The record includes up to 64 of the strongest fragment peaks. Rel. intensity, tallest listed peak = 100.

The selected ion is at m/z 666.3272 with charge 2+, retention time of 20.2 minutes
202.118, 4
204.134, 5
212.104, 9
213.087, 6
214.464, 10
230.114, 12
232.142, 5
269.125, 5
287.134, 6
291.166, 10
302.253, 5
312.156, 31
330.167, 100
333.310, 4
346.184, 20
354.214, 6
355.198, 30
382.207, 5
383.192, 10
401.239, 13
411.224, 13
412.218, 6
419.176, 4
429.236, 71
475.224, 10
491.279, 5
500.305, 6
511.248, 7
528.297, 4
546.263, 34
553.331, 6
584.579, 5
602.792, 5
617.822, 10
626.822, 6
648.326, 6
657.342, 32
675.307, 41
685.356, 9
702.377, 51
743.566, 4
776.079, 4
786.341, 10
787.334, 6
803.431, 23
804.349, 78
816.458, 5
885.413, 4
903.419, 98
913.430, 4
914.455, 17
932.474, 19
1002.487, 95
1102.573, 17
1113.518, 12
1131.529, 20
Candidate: K(+72.02)EVVEEAENGR
ID confidence: 75%
Peaks accounted for: 232.142 = y2+; 312.156 = b2-H2O+; 330.167 = b2+; 346.184 = y3+; 401.239 = a3+; 411.224 = b3-H2O+; 429.236 = b3+; 475.224 = y4+; 546.263 = y5+; 657.342 = b5+; 675.307 = y6+; 786.341 = y7-H2O+; 804.349 = y7+; 885.413 = y8-H2O+; 903.419 = y8+; 1002.487 = y9+; 1113.518 = y10-H2O+; 1131.529 = y10+

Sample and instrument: Organism(s): Homo sapiens. Recorded for this sample: strain: HepG2; material: cells; health: hepatoblastoma; genotype: SIRT1 knockout; extract: lysine lactylation peptide enrichment (pan anti-Kla). Enzymatic digestion was performed using trypsin. The peptide ions were fragmented by HCD; the mass spectrometer was Q Exactive HF.